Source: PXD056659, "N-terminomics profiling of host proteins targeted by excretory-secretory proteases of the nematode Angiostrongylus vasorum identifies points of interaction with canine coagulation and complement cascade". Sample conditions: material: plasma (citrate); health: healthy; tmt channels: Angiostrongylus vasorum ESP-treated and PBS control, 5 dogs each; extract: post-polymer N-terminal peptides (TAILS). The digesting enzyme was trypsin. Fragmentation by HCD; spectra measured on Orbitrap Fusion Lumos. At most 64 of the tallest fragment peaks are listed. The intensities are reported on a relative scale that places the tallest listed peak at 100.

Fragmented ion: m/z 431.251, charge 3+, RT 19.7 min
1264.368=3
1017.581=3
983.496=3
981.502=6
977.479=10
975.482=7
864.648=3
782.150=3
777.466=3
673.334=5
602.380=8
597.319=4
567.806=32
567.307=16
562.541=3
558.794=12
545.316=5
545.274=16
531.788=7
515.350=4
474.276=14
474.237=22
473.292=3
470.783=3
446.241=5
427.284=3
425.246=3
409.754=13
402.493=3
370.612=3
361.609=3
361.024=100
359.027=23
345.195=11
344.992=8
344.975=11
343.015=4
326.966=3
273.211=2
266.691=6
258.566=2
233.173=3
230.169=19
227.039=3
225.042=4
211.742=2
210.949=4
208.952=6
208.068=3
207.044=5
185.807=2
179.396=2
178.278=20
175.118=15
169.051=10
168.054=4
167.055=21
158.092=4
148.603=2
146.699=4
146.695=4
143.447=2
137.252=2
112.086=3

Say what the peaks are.
112.09 → immonium R-NH3
158.09 → y1-NH3
175.12 → y1
230.17 → tag ion
266.69 → y2²⁺
345.20 → b1
409.75 → y5²⁺
425.25 → p-H2O³⁺
446.24 → a2
474.24 → b2
474.28 → y6²⁺
515.35 → y2-NH3
545.27 → b3
602.38 → y3-NH3
673.33 → b4

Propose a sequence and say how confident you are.
[+229.1629]-DEAQSK[+229.1629]R
Probability: 99%

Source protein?
Actin, cytoplasmic 1 (ACTB, O18840, Canis lupus), residues 56 to 62 (other genes whose proteins hold it: 25).

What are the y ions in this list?
y1, y2, y5 and y6.